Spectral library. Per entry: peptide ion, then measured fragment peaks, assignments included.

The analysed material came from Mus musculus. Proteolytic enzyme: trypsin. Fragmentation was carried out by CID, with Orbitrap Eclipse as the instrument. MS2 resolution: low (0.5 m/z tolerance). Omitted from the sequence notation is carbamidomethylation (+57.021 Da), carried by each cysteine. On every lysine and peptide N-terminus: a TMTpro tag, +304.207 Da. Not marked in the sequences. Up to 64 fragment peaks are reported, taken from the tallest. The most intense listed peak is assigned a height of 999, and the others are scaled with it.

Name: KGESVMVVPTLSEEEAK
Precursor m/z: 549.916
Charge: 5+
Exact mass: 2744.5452
peak	m/z	int	annotation
1	261.69	62
2	310.61	59
3	408.30	26
4	409.11	30
5	414.44	80
6	429.36	21
7	436.69	62
8	447.47	448
9	451.33	328	y1
10	452.37	52	y1 13C
11	458.30	101
12	469.47	43
13	470.33	17
14	480.58	791
15	483.13	27
16	493.73	80
17	494.72	23
18	506.05	48
19	507.21	17
20	521.06	18
21	522.47	144	y2
22	523.64	41	y2 13C
23	525.01	65
24	541.46	26
25	555.45	56
26	556.98	53
27	568.33	22
28	570.23	18
29	574.80	232
30	578.38	58
31	587.38	308
32	588.39	18
33	597.39	23
34	598.30	22
35	607.39	19
36	611.04	218
37	613.29	24
38	621.13	224	b6(2+)
39	643.82	31
40	644.32	29
41	645.53	98	y9-H2O(2+)
42	651.33	23	y3
43	654.61	999	y9(2+)
44	656.01	41
45	657.20	49
46	670.43	316	b7(2+)
47	671.21	248
48	687.42	49
49	693.13	19
50	699.55	37
51	704.02	60	y10(2+)
52	709.68	111	a1
53	719.95	275	b8(2+)
54	720.64	181
55	736.30	54
56	742.18	18
57	742.70	22
58	753.63	52	y11(2+)
59	786.35	68
60	787.38	37
61	819.63	20
62	857.35	47
63	858.25	29
64	876.08	24
END
Assignment confidence: secure